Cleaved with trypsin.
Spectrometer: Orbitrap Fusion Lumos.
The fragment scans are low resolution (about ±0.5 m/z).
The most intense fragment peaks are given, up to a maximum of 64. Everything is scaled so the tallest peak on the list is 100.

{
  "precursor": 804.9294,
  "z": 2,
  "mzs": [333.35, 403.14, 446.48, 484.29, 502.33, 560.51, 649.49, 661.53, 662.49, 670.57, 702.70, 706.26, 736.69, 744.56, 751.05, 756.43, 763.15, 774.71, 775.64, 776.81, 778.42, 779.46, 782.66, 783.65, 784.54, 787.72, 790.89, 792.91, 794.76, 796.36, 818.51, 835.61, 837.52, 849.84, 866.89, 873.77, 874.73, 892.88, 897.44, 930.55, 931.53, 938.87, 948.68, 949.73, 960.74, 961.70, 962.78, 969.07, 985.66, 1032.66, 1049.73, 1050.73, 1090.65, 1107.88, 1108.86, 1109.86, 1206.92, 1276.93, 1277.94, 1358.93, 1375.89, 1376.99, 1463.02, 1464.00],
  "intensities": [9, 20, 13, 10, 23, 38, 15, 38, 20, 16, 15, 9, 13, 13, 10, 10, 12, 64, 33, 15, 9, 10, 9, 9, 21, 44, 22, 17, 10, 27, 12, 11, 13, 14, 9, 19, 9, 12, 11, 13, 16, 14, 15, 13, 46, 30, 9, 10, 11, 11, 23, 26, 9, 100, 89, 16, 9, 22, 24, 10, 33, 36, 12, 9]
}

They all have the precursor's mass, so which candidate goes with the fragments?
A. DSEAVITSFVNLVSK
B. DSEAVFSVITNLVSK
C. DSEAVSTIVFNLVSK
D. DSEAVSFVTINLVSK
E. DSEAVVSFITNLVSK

B, peptide DSEAVFSVITNLVSK.

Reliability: very strong
Annotated peaks: 333.35 y3, 446.48 y4, 484.29 b5-H2O, 502.33 b5, 560.51 y5, 649.49 b6, 661.53 y6, 662.49 y6 isotope, 774.71 y7, 775.64 y7 isotope, 796.36 p-H2O^2, 835.61 b8, 873.77 y8, 874.73 y8 isotope, 930.55 b9-H2O, 948.68 b9, 960.74 y9, 961.70 y9 isotope, 1049.73 b10, 1107.88 y10, 1206.92 y11, 1276.93 b12, 1277.94 y12, 1358.93 b13-NH3, 1375.89 b13, 1376.99 b13 isotope, 1463.02 b14, 1464.00 b14 isotope